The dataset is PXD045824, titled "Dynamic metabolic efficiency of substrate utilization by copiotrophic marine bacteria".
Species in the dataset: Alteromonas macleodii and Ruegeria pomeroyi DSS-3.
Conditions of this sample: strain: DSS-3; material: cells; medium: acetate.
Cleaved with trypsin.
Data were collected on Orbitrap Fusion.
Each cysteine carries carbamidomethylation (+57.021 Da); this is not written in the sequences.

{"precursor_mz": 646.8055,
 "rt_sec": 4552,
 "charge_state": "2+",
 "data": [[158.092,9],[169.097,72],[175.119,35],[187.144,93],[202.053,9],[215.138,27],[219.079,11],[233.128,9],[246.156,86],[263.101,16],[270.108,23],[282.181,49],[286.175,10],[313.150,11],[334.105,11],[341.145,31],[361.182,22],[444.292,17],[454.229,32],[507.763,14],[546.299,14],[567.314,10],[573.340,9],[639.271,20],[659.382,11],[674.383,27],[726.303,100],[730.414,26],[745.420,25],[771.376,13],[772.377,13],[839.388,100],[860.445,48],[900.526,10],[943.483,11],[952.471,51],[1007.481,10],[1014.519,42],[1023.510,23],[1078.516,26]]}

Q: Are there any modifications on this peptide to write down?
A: None to report.

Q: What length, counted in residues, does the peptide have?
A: Number of residues: 12.

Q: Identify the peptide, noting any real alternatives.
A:
* GDPALLSYDDAR (0.90)

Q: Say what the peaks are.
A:
158.092 y_1-NH3
169.097 internal PA
175.119 y_1
246.156 y_2
270.108 b_3
282.181 internal PAL
313.150 a_4
341.145 b_4
361.182 y_3
454.229 b_5
567.314 b_6
639.271 y_5
726.303 y_6
839.388 y_7
952.471 y_8
1023.510 y_9

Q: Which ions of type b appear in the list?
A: b3, b4, b5 and b6.